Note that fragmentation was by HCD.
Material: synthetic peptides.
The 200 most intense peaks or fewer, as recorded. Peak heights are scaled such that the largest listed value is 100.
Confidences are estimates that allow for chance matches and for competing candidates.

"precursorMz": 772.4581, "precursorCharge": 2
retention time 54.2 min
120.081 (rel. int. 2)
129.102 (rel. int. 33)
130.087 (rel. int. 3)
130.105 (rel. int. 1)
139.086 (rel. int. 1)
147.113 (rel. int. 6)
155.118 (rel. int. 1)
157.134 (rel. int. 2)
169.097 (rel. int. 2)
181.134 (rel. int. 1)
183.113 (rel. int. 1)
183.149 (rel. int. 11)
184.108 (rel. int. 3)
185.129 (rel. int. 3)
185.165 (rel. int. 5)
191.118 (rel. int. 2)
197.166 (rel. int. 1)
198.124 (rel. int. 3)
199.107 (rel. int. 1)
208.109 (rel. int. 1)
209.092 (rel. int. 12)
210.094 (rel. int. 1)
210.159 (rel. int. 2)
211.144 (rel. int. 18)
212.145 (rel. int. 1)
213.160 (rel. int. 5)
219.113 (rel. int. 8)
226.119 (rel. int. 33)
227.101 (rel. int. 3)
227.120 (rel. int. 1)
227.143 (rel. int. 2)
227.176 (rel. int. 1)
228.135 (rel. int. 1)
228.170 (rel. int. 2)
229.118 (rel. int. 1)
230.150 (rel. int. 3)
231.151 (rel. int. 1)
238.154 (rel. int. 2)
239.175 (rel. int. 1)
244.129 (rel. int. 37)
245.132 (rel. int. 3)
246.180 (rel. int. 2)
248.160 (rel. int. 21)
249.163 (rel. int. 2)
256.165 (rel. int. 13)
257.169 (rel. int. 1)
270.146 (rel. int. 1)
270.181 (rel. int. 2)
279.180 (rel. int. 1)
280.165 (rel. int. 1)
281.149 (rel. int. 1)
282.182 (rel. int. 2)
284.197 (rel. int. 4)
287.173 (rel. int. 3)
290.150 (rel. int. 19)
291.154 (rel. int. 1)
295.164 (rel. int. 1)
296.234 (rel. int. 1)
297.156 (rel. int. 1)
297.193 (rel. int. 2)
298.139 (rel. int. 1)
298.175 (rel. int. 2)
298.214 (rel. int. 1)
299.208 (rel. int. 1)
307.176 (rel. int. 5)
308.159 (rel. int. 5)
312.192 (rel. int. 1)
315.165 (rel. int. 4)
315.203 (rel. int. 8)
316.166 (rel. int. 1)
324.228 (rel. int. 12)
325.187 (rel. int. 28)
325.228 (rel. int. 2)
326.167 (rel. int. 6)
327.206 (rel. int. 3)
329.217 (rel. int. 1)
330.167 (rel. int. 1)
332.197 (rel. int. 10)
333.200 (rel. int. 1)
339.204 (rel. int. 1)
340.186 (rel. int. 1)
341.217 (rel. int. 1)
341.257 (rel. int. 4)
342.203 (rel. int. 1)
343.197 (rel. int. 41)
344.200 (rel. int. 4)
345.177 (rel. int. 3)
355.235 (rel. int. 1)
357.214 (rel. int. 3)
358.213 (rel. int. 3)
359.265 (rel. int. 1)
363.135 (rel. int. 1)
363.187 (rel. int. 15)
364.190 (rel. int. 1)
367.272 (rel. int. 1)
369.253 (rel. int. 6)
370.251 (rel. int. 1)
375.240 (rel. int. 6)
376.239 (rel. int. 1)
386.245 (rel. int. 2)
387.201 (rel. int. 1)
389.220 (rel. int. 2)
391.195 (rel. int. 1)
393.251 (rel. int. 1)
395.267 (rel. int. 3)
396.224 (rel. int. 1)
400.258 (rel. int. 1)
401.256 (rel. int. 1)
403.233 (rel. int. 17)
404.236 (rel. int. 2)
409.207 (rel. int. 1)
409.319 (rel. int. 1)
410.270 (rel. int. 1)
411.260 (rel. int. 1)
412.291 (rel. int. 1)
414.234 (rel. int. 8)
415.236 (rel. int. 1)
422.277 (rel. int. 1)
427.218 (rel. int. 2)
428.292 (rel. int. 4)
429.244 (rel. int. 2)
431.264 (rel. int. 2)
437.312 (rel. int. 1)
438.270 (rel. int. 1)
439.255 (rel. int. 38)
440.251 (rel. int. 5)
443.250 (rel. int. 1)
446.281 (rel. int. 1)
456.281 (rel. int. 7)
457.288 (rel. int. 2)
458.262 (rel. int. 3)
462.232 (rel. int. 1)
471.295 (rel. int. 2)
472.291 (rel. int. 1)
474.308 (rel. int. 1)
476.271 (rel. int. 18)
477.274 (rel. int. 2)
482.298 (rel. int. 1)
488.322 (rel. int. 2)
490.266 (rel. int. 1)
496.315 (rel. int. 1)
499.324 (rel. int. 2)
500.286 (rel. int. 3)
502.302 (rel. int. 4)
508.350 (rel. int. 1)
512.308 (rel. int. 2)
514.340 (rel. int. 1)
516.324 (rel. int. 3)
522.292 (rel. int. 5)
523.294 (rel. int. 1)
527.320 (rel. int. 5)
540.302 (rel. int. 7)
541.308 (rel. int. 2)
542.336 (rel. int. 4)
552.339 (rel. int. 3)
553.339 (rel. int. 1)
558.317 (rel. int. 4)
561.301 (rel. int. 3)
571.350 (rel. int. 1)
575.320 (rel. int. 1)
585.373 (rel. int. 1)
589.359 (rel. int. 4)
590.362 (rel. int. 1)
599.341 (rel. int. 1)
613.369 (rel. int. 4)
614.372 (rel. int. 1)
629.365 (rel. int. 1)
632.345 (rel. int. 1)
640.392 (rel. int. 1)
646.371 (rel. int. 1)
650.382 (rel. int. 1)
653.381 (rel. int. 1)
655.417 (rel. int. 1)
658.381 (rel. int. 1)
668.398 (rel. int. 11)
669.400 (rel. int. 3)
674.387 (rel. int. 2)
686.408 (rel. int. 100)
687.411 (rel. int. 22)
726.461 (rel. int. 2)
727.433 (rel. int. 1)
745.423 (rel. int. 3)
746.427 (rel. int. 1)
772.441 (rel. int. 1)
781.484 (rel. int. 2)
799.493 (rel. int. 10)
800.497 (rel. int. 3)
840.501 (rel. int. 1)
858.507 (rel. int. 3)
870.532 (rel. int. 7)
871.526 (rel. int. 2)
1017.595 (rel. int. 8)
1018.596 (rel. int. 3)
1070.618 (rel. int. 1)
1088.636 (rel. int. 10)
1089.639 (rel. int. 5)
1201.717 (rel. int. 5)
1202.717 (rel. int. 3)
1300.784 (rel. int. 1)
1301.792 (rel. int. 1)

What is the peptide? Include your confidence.
DKVIAFAIPLLDTK
Probability: 99%
Could also be: none in contention

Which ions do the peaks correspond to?
147.113 is y1 +K, 248.160 is y2 +T, 363.187 is y3 +D, 476.271 is y4 +L, 589.359 is y5 +L, 686.408 is y6 +P, 799.493 is y7 +I, 870.532 is y8 +A, 1017.595 is y9 +F, 1088.636 is y10 +A, 1201.717 is y11 +I, 1300.784 is y12 +V, 244.129 is b2 +DK, 343.197 is b3 +V, 456.281 is b4 +I, 527.320 is b5 +A, 674.387 is b6 +F, 745.423 is b7 +A, 858.507 is b8 +I, 129.102 is y1-H2O, 130.087 is y1-NH3, 230.150 is y2-H2O, 345.177 is y3-H2O, 458.262 is y4-H2O, 571.350 is y5-H2O, 668.398 is y6-H2O, 781.484 is y7-H2O, 1070.618 is y10-H2O, 226.119 is b2-H2O, 227.101 is b2-NH3, 325.187 is b3-H2O, 326.167 is b3-NH3, 438.270 is b4-H2O, 439.255 is b4-NH3, 840.501 is b8-H2O, 315.203 is a3, 499.324 is a5, 157.134 is int(IA-CO), 183.149 is int(IP-CO), 185.129 is int(IA), 185.165 is int(VI-CO), 191.118 is int(AF-CO), 211.144 is int(IP), 213.160 is int(VI), 219.113 is int(AF), 227.176 is int(LL), 228.170 is int(KV), 229.118 is int(LD), 282.182 is int(AIP), 284.197 is int(VIA), 290.150 is int(AFA), 324.228 is int(IPL), 330.167 is int(LDT), 332.197 is int(IAF), 341.257 is int(KVI), 342.203 is int(LLD), 395.267 is int(AIPL), 403.233 is int(IAFA), 412.291 is int(KVIA), 431.264 is int(VIAF), 437.312 is int(IPLL), 443.250 is int(LLDT), 540.302 is int(PLLDT), 120.081 is imm F, 130.105 is y1-H2O iso1, 212.145 is int(IP) iso1, 227.120 is b2-H2O iso1, 231.151 is y2-H2O iso1, 245.132 is b2 iso1, 249.163 is y2 iso1, 291.154 is int(AFA) iso1, 325.228 is int(IPL) iso1, 333.200 is int(IAF) iso1, 344.200 is b3 iso1, 364.190 is y3 iso1, 404.236 is int(IAFA) iso1, 457.288 is b4 iso1, 477.274 is y4 iso1, 541.308 is int(PLLDT) iso1, 590.362 is y5 iso1, 669.400 is y6-H2O iso1, 687.411 is y6 iso1, 746.427 is b7 iso1, 800.497 is y7 iso1, 1018.596 is y9 iso1, 1089.639 is y10 iso1, 1202.717 is y11 iso1, 1301.792 is y12 iso1

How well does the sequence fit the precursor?
The mass error is -0.3 ppm, as the calculated m/z is 772.4583.

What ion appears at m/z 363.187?
Assignment for m/z 363.187: y3, i.e. the last 3 residues (DTK), charge 1+.